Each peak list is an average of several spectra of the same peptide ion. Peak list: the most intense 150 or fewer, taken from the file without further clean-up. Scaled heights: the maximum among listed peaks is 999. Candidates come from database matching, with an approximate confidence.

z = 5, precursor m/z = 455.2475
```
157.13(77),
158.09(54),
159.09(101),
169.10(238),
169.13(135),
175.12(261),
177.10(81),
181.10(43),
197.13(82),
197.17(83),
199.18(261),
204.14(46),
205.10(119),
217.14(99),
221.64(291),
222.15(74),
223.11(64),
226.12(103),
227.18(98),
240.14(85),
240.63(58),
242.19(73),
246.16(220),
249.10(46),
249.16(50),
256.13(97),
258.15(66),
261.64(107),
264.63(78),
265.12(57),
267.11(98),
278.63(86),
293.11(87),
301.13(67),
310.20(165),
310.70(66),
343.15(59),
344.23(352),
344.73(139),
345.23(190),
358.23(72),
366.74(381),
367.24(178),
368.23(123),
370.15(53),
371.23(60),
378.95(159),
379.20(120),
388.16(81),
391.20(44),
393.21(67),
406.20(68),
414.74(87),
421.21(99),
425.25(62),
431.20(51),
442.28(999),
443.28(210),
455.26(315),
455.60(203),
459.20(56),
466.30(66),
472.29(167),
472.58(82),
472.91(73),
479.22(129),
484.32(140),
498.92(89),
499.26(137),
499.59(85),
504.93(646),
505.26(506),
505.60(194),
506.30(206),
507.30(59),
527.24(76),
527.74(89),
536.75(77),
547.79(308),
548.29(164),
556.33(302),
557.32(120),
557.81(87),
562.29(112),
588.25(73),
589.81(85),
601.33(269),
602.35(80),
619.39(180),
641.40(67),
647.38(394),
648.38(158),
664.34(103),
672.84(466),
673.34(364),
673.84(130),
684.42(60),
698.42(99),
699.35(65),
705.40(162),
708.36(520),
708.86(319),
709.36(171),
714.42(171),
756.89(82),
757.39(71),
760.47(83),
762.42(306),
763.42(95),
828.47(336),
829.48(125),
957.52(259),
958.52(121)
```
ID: LLKEYLPASYHEGSKNPVAR
Estimated probability: 0.99
Modifications: none | Theoretical neutral mass: 2271.2012 Da | Intensity explained: 63% | From protein: Bifunctional aldehyde-alcohol dehydrogenase AdhE (adhE, P0A9Q7) | Species: Escherichia coli
Peak labels: 158.09 -> y1-NH3 | 169.10 -> internal-PA | 169.13 -> b3-H2O 2+ | 175.12 -> y1 | 197.13 -> internal-PV | 199.18 -> a2 | 221.64 -> y4 2+ | 222.15 -> y4 2+ M+1 | 227.18 -> b2 | 240.14 -> internal-KE-H2O | 242.19 -> internal-LK | 246.16 -> y2 | 249.10 -> internal-HE-H2O | 256.13 -> internal-PAS | 258.15 -> internal-KE | 265.12 -> internal-EY-CO | 267.11 -> internal-HE | 293.11 -> internal-EY | 301.13 -> internal-YH | 345.23 -> y3 | 370.15 -> internal-SYH-H2O | 371.23 -> internal-LKE | 388.16 -> internal-SYH | 406.20 -> internal-EYL | 414.74 -> y8 2+ | 421.21 -> internal-KEY | 425.25 -> y4-NH3 | 442.28 -> y4 | 443.28 -> y4 M+1 | 459.20 -> internal-ASYH | 466.30 -> b4-H2O | 472.58 -> y13 3+ | 472.91 -> y13 3+ M+1 | 484.32 -> b4 | 504.93 -> y14 3+ | 505.26 -> y14 3+ M+1 | 505.60 -> y14 3+ M+2 | 547.79 -> y10 2+ | 548.29 -> y10 2+ M+1 | 556.33 -> y5 | 557.32 -> y5 M+1 | 619.39 -> a5 | 647.38 -> b5 | 648.38 -> b5 M+1 | 672.84 -> y12 2+ | 673.34 -> y12 2+ M+1 | 673.84 -> y12 2+ M+2 | 684.42 -> y6 | 699.35 -> y13-H2O 2+ | 708.36 -> y13 2+ | 708.86 -> y13 2+ M+1 | 709.36 -> y13 2+ M+2 | 756.89 -> y14 2+ | 757.39 -> y14 2+ M+1 | 760.47 -> b6 | 828.47 -> y8 | 829.48 -> y8 M+1 | 957.52 -> y9 | 958.52 -> y9 M+1

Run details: The sample analysed here came from Escherichia coli. Fragmentation by HCD.